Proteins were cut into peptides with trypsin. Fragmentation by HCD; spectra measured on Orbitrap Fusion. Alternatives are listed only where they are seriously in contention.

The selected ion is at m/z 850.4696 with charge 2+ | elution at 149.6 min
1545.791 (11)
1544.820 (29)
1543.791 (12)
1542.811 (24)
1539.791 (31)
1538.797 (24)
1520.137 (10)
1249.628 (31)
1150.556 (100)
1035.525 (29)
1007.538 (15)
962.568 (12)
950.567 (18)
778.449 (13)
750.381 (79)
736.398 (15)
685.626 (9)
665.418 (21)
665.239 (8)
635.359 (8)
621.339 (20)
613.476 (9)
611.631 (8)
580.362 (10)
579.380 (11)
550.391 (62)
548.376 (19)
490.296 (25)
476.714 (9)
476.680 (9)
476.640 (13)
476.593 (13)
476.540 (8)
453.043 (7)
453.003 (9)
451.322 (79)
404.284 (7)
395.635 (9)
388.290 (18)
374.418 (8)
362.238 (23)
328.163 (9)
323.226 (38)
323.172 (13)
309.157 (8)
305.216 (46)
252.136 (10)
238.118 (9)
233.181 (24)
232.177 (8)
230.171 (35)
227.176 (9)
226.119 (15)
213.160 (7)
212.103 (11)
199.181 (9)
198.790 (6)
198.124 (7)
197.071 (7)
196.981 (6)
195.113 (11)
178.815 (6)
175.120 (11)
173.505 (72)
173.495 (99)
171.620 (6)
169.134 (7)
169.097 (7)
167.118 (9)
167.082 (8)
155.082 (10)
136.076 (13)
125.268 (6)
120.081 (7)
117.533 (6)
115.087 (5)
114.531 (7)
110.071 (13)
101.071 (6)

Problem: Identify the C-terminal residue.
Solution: Lysine (K).

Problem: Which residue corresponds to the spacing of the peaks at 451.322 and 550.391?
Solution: The gap comes to 99.069. The residue that fits is valine (V), residue mass 99.068.

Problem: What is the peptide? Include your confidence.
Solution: [TMTpro]-GQMEVWDVK[TMTpro]
Chance of being right: 0.99
Close rivals: nothing close

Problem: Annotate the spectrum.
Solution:
ion	m/z
imm. Q	101.071
cleaved tag	305.216
b1	362.238
y1	451.322
b2	490.296
y2	550.391
b3	621.339
y3	665.418
b4	750.381
y5	950.567
a6	1007.538
b6	1035.525
b7	1150.556
b8	1249.628